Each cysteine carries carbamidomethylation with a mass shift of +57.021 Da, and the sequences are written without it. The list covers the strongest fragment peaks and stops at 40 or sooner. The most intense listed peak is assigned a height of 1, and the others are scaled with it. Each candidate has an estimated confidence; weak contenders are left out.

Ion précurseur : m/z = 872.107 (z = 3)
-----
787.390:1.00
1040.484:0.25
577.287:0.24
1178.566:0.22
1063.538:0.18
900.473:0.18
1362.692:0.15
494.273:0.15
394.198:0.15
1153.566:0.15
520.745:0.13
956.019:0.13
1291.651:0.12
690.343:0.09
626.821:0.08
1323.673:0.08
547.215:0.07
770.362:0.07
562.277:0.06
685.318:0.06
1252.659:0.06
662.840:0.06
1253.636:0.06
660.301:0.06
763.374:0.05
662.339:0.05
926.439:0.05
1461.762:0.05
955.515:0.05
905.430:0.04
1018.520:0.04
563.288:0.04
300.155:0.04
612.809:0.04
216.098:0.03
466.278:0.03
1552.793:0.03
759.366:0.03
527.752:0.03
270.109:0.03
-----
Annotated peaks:
- y4, 562.277
- y5 +Q, 690.343
- y6 +P, 787.390
- y6^2+, 394.198
- y7 +L, 900.473
- y8 +Y, 1063.538
- y9 +D, 1178.566
- y10 +L, 1291.651
- y11 +A, 1362.692
- y12 +V, 1461.762
- b5, 494.273
- b8 +PGD, 763.374
- b9 +Y, 926.439
- b10 +N, 1040.484
- b10^2+, 520.745
- b11 +L, 1153.566
- b11^2+, 577.287
- b12^2+ +V, 626.821
- b13 +A, 1323.673
- b13^2+, 662.339
- y6-NH3, 770.362
- b19-NH3^2+, 1018.520
- a5, 466.278
- PGD internal, 270.109
- ALD internal, 300.155
- PGDYN internal, 547.215
- PGDYNL internal, 660.301
- b13^2+ 13C, 662.840
Top hit: SIHGVPGDYNLVALDYLPQCNLR
Match probability: 99%
Other contenders: none close
Modifications: only the fixed ones; Molecular formula: C116H180N32O35S; Calculated monoisotopic mass: 2613.3010 Da; Intensity explained: 86%; Cleavages seen: 13 of 22; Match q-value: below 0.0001; Source protein: Pyruvate decarboxylase (FUG_LOCUS350162, A0A2H3FU73); Neutral mass: 2613.299 Da; Residues the ladder does not order: S1-V5, P6-D8, C20-R23

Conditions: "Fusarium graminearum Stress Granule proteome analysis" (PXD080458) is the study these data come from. Species sampled: Fusarium graminearum. The sample: extract: stress granule-enriched fraction. The proteins were cleaved with trypsin. Recorded on Q Exactive.